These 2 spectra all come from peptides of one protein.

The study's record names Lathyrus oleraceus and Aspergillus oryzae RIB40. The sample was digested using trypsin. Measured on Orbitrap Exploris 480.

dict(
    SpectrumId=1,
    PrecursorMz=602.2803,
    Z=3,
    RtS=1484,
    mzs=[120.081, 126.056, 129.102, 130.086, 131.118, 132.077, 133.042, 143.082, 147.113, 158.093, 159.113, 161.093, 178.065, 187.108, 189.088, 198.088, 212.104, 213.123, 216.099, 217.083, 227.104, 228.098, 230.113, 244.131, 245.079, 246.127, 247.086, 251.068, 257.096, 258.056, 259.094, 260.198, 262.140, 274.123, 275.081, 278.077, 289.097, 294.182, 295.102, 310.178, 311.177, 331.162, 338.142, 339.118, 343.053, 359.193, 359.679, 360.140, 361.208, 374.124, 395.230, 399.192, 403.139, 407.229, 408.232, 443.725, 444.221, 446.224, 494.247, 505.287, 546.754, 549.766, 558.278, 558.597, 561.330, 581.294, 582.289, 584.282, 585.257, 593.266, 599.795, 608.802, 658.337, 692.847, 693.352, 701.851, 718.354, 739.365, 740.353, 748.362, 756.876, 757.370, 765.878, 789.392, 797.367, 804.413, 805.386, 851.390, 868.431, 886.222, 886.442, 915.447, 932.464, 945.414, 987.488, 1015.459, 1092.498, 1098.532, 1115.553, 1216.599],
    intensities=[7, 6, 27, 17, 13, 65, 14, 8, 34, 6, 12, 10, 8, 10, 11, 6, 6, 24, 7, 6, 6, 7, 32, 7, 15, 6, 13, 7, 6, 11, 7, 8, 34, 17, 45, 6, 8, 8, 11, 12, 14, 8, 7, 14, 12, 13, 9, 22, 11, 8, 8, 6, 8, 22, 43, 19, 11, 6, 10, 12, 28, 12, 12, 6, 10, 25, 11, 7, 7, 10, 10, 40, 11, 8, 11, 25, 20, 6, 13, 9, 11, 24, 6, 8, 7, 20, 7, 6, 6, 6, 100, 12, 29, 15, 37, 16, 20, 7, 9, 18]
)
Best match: NC[Carbamidomethyl]QSVTQTPAHGETFK [99%]
Matched peaks: y(8) at 886.442, b(2) at 275.081, y(11)^2 at 608.802, y(9) at 987.488, y(1) at 147.113, y(1)-H2O at 129.102, y(13)^2 at 701.851, y(5) at 581.294, y(14)-NH3^2 at 757.370, y(6) at 718.354, y(8)^2 at 443.725, y(11) at 1216.599, y(1)-NH3 at 130.086, imm C(cam) at 133.042, a(2) at 247.086, y(10)^2 at 558.278, y(10)-NH3^2 at 549.766, y(12)^2 at 658.337, b(2)-NH3 at 258.056, y(14)-H2O^2 at 756.876, y(13)-H2O^2 isotope at 693.352, y(11)-H2O^2 at 599.795, internal PAHGET at 593.266, y(9)^2 at 494.247, y(6)^2 at 359.679, y(10) at 1115.553, b(3) at 403.139, internal TQT at 331.162, y(3) at 395.230, y(7) at 789.392, y(2) at 294.182, y(13)-H2O^2 at 692.847, imm F at 120.081, y(10)-NH3 at 1098.532, y(14)^2 at 765.878, y(8)-H2O at 868.431

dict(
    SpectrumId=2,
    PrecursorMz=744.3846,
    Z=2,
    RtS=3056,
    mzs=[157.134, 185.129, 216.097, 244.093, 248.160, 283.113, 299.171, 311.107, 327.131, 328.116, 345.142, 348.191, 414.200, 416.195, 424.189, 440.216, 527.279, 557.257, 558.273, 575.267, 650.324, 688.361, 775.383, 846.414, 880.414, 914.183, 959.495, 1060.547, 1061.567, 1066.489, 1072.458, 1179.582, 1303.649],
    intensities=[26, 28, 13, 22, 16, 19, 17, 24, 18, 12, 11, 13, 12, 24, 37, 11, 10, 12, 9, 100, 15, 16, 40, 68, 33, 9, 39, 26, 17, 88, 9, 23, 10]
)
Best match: ALNETLASLPDDTK [99%]
Matched peaks: y(5) at 575.267, y(8) at 846.414, y(7) at 775.383, y(9) at 959.495, b(2) at 185.129, a(2) at 157.134, y(10) at 1060.547, internal NE at 244.093, internal NET-H2O at 327.131, b(3) at 299.171, y(6) at 688.361, y(2) at 248.160, internal NE-CO at 216.097, y(5)-H2O at 557.257, internal PDD at 328.116, internal NET at 345.142, y(12) at 1303.649
Another precursor seems to contribute: M[Oxidation]YIWTESQPYR [z=2] - b(2) at 311.107, b(3) at 424.189, y(5) at 650.324, y(7) at 880.414, y(8) at 1066.489, y(9) at 1179.582

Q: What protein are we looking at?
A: hydroxyacylglutathione hydrolase (AO090120000408, Q2U626, Aspergillus oryzae).

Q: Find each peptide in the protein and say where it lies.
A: NCQSVTQTPAHGETFK (88-103), ALNETLASLPDDTK (160-173).

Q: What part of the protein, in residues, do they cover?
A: 30 of 256 residues covered (12%).